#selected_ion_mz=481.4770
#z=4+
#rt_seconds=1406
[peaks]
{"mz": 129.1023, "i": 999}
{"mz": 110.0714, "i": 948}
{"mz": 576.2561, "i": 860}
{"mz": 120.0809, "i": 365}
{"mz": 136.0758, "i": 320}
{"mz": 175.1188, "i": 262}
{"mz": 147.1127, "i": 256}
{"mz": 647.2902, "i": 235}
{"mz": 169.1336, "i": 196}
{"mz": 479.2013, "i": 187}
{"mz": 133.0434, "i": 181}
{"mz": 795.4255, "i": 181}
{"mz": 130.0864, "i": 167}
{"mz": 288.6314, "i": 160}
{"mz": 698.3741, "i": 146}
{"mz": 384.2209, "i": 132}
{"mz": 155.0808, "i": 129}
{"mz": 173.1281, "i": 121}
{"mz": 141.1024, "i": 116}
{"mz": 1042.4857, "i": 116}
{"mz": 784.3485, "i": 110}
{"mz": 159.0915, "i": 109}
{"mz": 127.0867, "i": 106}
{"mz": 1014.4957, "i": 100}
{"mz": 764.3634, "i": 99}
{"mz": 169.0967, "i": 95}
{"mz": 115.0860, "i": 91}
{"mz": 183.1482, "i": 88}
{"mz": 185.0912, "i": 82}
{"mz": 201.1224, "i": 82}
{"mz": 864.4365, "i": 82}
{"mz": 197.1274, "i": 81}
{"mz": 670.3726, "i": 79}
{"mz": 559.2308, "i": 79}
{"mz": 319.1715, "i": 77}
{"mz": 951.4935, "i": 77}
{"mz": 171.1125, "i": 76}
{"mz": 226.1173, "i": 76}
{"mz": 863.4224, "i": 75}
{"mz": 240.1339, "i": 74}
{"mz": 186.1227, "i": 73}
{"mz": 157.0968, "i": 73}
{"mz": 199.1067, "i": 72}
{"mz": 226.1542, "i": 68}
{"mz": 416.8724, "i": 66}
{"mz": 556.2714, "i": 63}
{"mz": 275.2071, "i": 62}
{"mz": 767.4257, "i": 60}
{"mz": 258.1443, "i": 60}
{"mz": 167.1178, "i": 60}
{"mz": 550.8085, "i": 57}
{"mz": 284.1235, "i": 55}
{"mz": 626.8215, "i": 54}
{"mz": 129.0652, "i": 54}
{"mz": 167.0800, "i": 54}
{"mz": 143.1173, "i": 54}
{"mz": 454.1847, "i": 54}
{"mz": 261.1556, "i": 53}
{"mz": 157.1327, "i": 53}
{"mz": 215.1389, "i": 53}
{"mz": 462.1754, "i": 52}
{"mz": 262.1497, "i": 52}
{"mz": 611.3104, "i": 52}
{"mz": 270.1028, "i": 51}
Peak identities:
175.1188,y(1)+
262.1497,y(2)+
319.1715,y(3)+
479.2013,y(4)+
576.2561,y(5)+
288.6314,y(5)++
647.2902,y(6)+
784.3485,y(7)+
155.0808,b(2)+
611.3104,b(5)+
795.4255,b(7)+
462.1754,y(4)-NH3+
559.2308,y(5)-NH3+
127.0867,a(2)+
767.4257,a(7)+
110.0714,H immonium
133.0434,C(cam) immonium
159.0915,W immonium
Candidate sequences:
1. PGWNRALPSC[+57.0215]HAPC[+57.0215]GSR	99%
Modifications: carbamidomethylation on C10 and carbamidomethylation on C14 | Explained intensity: 42% | Cleavages seen: 10 of 16 | Residues the ladder does not order: P1-G2, W3-R5, A6-L7, P8-C10

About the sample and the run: Sample conditions: run type: standard. The peptide ions were fragmented by HCD. Origin: chemical peptide synthesis.